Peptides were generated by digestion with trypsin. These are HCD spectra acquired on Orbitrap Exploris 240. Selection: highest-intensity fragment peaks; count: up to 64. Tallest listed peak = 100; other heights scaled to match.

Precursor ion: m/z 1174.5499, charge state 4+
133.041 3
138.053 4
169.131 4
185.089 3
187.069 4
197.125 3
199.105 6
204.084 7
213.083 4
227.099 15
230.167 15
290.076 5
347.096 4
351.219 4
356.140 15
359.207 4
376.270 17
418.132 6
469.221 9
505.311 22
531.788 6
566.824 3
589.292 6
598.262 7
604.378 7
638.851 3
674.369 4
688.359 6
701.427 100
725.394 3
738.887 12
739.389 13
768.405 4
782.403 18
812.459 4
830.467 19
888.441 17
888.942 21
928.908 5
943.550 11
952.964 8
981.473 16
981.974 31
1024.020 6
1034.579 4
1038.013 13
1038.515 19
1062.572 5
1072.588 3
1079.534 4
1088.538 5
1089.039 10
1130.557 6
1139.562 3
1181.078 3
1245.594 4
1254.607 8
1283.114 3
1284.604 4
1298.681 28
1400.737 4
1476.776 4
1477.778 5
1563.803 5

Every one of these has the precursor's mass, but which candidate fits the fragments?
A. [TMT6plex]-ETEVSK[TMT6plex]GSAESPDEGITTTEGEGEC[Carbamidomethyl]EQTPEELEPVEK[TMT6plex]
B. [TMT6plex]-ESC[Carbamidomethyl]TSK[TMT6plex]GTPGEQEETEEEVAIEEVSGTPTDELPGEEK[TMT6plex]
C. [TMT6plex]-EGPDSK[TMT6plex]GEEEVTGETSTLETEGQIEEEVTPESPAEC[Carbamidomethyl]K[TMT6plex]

A: [TMT6plex]-ETEVSK[TMT6plex]GSAESPDEGITTTEGEGEC[Carbamidomethyl]EQTPEELEPVEK[TMT6plex].

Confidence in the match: firm
Matched peaks: imm(C(cam)) = 133.041; int PV-CO = 169.131; int SP = 185.089; int EG = 187.069; int PV = 197.125; int TP = 199.105; int PD = 213.083; int PE = 227.099; intact tag = 230.167; int EC[Carbamidomethyl] = 290.076; int GEC[Carbamidomethyl] = 347.096; y4^2 = 351.219; int PEE = 356.140; b1 = 359.207; y1 = 376.270; int C[Carbamidomethyl]EQ = 418.132; int PEEL = 469.221; y2 = 505.311; b6^2 = 566.824; b3 = 589.292; int PEELE = 598.262; y3 = 604.378; b8^2 = 638.851; b9^2 = 674.369; b4 = 688.359; y4 = 701.427; b10^2 = 738.887; b10^2 iso1 = 739.389; b11^2 = 782.403; y5-H2O = 812.459; y5 = 830.467; b13^2 = 888.441; b13^2 iso1 = 888.942; y6 = 943.550; b14^2 = 952.964; b15^2 = 981.473; b15^2 iso1 = 981.974; b16^2 = 1038.013; b16^2 iso1 = 1038.515; y7 = 1072.588; b17-H2O^2 = 1079.534; b17^2 = 1088.538; b17^2 iso1 = 1089.039; b18-NH3^2 = 1130.557; b19-NH3^2 = 1181.078; b20-NH3^2 = 1245.594; y9 = 1298.681; b10 = 1476.776; b10 iso1 = 1477.778; b11 = 1563.803